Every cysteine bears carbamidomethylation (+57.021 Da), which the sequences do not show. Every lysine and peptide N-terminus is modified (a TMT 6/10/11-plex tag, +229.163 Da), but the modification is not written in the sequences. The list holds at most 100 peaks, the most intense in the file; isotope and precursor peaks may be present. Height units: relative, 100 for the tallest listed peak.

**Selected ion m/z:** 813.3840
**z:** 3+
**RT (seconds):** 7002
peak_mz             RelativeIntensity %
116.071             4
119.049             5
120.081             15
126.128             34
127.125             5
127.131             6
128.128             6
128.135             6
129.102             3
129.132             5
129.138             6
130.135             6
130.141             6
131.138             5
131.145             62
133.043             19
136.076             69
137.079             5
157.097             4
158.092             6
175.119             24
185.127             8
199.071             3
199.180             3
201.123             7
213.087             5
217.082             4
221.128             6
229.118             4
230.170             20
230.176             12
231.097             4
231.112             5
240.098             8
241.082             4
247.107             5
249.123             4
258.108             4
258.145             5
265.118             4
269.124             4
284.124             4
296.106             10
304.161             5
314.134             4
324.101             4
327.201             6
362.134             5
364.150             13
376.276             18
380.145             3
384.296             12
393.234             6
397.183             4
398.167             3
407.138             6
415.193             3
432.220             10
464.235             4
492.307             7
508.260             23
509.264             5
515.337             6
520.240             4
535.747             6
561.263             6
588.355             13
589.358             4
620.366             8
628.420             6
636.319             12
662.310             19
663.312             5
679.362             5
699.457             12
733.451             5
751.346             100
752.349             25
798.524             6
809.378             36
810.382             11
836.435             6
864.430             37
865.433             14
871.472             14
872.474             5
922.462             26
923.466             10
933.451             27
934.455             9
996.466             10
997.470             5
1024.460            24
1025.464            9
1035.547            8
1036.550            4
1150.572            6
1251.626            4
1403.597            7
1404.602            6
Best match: YDQDLCYTDILFTEQER
Reliability: 0.99
Modifications: only the fixed ones
Molecular formula: C104[13C]4H161N24[15N]O37S
Error: -0.4 ppm
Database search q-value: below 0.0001
Observed mass: 2437.130 Da
Ion assignments: {"751.346": "b4", "136.076": "Imm-Y", "131.145": "reporter", "864.430": "b5", "809.378": "y6", "126.128": "reporter", "922.462": "y7", "752.349": "b4 isotope", "175.119": "y1", "1024.460": "b6", "508.260": "b2", "230.170": "intact tag", "133.043": "Imm-C(cam)", "662.310": "y5", "120.081": "Imm-F", "865.433": "b5 isotope", "636.319": "b3", "810.382": "y6 isotope", "996.466": "a6", "432.220": "y3", "296.106": "internal CY-CO", "923.466": "y7 isotope", "1025.464": "b6 isotope", "240.098": "internal EQ-H2O", "1035.547": "y8", "1403.597": "b9", "201.123": "internal DL-CO", "561.263": "y4", "393.234": "b1", "130.141": "reporter", "128.128": "reporter", "129.138": "reporter", "158.092": "y1-NH3", "128.135": "reporter", "221.128": "internal FT-CO", "1150.572": "y9", "130.135": "reporter", "127.131": "reporter", "1404.602": "b9 isotope", "836.435": "a5", "213.087": "internal TE-H2O", "362.134": "internal YTD-H2O", "663.312": "y5 isotope", "129.132": "reporter", "997.470": "a6 isotope", "137.079": "Imm-Y isotope", "131.138": "reporter", "304.161": "y2", "509.264": "b2 isotope", "231.112": "internal FT-H2O", "247.107": "internal YT-H2O", "127.125": "reporter", "1251.626": "y10", "249.123": "internal FT", "1036.550": "y8 isotope", "258.108": "internal EQ", "217.082": "internal TD", "229.118": "internal DL", "324.101": "internal CY", "231.097": "internal TE", "265.118": "internal YT", "415.193": "y3-NH3", "199.071": "internal TD-H2O", "380.145": "internal YTD"}

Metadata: Sample organism: Homo sapiens. Sample conditions: run type: fraction series; material: cells; fraction: 2. The digesting enzyme was trypsin. Instrument = Q Exactive HF; fragmentation = HCD.